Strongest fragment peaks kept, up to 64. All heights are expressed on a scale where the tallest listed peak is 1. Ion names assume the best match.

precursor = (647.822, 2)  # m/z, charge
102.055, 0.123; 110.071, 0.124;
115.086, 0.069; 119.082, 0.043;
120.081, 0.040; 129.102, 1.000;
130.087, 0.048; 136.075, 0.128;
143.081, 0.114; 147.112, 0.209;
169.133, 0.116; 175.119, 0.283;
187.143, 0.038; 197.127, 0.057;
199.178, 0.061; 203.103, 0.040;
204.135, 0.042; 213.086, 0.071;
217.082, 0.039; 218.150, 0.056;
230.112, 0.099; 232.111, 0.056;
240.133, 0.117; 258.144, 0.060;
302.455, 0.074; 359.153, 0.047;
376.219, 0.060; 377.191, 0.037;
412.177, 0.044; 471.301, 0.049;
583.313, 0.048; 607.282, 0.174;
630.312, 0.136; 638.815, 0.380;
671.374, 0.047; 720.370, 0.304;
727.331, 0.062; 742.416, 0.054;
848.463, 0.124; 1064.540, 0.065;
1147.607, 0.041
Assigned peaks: y1+ +R at 175.119, y3+ +MA at 377.191, y5+ +TE at 607.282, y6+ +L at 720.370, y7+ +K at 848.463, y9+ +SE at 1064.540, b2-H2O+ at 213.086, a1+ at 102.055, a2+ at 203.103, prec-H2O++ at 638.815
Interpretation: ETSEKLTEMAR [confident, 99%]
Modified residues: none
Molecular formula: C52H91N15O21S
Theoretical neutral mass: 1293.6235 Da
Matched intensity: 33%
Bonds covered: 6 of 10
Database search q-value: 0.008
Precursor neutral mass: 1293.629 Da
Stretches of unproven order: E1-T2, S3-E4, T7-E8, M9-A10

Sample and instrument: Material from Nasonia vitripennis was analysed. Protein cleavage by trypsin. The experiment used Q Exactive HF as its mass spectrometer.